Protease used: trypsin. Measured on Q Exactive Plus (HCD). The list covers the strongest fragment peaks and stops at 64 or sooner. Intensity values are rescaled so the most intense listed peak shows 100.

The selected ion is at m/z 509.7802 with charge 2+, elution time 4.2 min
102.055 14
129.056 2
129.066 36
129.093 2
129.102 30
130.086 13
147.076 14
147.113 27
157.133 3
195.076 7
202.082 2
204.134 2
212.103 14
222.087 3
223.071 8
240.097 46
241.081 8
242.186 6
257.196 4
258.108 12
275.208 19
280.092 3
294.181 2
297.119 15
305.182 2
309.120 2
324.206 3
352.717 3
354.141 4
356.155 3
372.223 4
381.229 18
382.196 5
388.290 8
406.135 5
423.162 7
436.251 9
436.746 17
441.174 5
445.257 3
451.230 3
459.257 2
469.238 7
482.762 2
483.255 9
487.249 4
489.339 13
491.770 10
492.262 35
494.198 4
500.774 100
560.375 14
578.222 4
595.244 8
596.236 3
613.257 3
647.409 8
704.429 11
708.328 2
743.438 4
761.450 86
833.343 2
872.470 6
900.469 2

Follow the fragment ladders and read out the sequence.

For precursor m/z 509.7802 and charge 2+: neutral mass 1017.546 Da.

y series, read from the C-terminus, starting from water plus a proton (19.018):
y1 147.113: +128.095 = K
y2 275.208: +128.095 = K
y3 388.290: +113.082 = L/I
y4 489.339: +101.049 = T
y5 560.375: +71.036 = A
y6 647.409: +87.034 = S
y7 704.429: +57.020 = G
y8 761.450: +57.021 = G
Between the last y ion and the whole peptide (MH+): 257.10 = a gap, perhaps A + W, or C(+57.02) + P, or E + Q

These singly charged ions give only part of the sequence: {257.10}GGSATLKK. Mass does not tell L from I, so L stands for either.

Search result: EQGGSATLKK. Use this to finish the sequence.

257.10: EQ, 257.101 by calculation
The whole peptide comes to 1017.545 Da, against 1017.546 measured.

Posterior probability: 99%
Fragment ions:
a_1	102.055
y_1-H2O	129.102
y_1-NH3	130.086
y_1	147.113
internal-GGS	202.082
b_2-H2O	240.097
b_2-NH3	241.081
internal-LK	242.186
y_2-H2O	257.196
b_2	258.108
y_2	275.208
b_3-H2O	297.119
y_6 2+	324.206
y_7 2+	352.717
b_4-H2O	354.141
y_8-H2O 2+	372.223
y_8 2+	381.229
y_3	388.290
y_9-H2O 2+	436.251
y_9-NH3 2+	436.746
b_5-H2O	441.174
y_9 2+	445.257
y_4	489.339
parent-H2O 2+	500.774
y_5	560.375
b_7-H2O	613.257
y_6	647.409
y_7	704.429
y_8-H2O	743.438
y_8	761.450